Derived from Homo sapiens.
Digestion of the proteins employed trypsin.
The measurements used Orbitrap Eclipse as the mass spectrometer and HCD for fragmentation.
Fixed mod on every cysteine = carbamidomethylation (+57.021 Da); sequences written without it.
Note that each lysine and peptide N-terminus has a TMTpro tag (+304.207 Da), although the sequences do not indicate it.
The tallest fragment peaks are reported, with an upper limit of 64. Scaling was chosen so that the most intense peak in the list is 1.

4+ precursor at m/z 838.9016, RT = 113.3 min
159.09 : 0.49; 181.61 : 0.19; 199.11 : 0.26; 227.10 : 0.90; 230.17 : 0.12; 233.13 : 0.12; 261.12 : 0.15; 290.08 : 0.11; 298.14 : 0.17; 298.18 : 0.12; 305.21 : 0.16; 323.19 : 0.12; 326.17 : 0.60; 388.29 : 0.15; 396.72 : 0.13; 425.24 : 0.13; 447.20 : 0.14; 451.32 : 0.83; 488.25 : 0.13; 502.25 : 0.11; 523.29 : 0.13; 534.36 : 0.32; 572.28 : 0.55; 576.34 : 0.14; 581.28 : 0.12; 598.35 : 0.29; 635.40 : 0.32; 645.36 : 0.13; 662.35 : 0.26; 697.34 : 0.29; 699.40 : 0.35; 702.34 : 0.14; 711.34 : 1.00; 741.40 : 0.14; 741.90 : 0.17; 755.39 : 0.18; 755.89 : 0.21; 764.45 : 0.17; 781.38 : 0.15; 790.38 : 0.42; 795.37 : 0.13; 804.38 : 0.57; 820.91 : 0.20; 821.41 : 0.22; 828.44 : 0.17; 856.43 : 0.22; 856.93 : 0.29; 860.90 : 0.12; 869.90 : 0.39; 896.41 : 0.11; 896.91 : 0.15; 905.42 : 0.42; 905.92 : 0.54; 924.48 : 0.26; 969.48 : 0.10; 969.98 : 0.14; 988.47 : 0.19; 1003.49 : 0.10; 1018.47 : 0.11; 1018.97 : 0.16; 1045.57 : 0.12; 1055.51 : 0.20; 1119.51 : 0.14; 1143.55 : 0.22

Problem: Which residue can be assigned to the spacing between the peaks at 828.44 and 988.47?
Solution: The gap is 160.03, which matches cysteine (C) with carbamidomethylation, residue mass 160.03.

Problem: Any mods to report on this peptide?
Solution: Yes, the peptide carries phosphorylation on S3 and oxidation on M21.

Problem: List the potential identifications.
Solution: RDS(+79.97)FIGTPYWMAPEVVMCETM(+15.99)K, confident

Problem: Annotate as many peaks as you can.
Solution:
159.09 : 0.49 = immonium W; 181.61 : 0.19 = ?; 199.11 : 0.26 = internal-TP; 227.10 : 0.90 = internal-PE; 230.17 : 0.12 = ?; 233.13 : 0.12 = internal-PY-CO; 261.12 : 0.15 = internal-PY; 290.08 : 0.11 = internal-CE; 298.14 : 0.17 = internal-APE; 298.18 : 0.12 = ?; 305.21 : 0.16 = cleaved tag; 323.19 : 0.12 = b3-H3PO4++; 326.17 : 0.60 = internal-PEV; 388.29 : 0.15 = ?; 396.72 : 0.13 = b4-H3PO4++; 425.24 : 0.13 = internal-PEVV; 447.20 : 0.14 = internal-PYW; 451.32 : 0.83 = y1; 488.25 : 0.13 = ?; 502.25 : 0.11 = b5++; 523.29 : 0.13 = ?; 534.36 : 0.32 = y2-CH4SO; 572.28 : 0.55 = b7-H2O++; 576.34 : 0.14 = b2; 581.28 : 0.12 = b7++; 598.35 : 0.29 = y2; 635.40 : 0.32 = y3-CH4SO; 645.36 : 0.13 = b3-H3PO4; 662.35 : 0.26 = b9-H3PO4++; 697.34 : 0.29 = ?; 699.40 : 0.35 = y3; 702.34 : 0.14 = b9-H2O++; 711.34 : 1.00 = b9++; 741.40 : 0.14 = ?; 741.90 : 0.17 = ?; 755.39 : 0.18 = b10-H3PO4++; 755.89 : 0.21 = b10-H3PO4++ M+1; 764.45 : 0.17 = y4-CH4SO; 781.38 : 0.15 = ?; 790.38 : 0.42 = ?; 795.37 : 0.13 = b10-H2O++; 804.38 : 0.57 = b10++; 820.91 : 0.20 = b11-H3PO4++; 821.41 : 0.22 = b11-H3PO4++ M+1; 828.44 : 0.17 = y4; 856.43 : 0.22 = b12-H3PO4++; 856.93 : 0.29 = b12-H3PO4++ M+1; 860.90 : 0.12 = b11-H2O++; 869.90 : 0.39 = b11++; 896.41 : 0.11 = b12-H2O++; 896.91 : 0.15 = b12-NH3++; 905.42 : 0.42 = b12++; 905.92 : 0.54 = b12++ M+1; 924.48 : 0.26 = y5-CH4SO; 969.48 : 0.10 = b14-H3PO4++; 969.98 : 0.14 = b14-H3PO4++ M+1; 988.47 : 0.19 = y5; 1003.49 : 0.10 = b5; 1018.47 : 0.11 = b14++; 1018.97 : 0.16 = b14++ M+1; 1045.57 : 0.12 = ?; 1055.51 : 0.20 = y6-CH4SO; 1119.51 : 0.14 = y6; 1143.55 : 0.22 = b7-H2O

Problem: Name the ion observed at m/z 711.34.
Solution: m/z 711.34 is identified as b9++, representing the first 9 residues (RDSFIGTPY), charge 2+.

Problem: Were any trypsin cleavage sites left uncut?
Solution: The number of missed sites is 1: after R1.

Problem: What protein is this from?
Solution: Serine/threonine-protein kinase 10 (STK10, O94804), residues 189 to 210.

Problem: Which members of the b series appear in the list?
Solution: b2, b5, b7, b9, b10, b11, b12 and b14.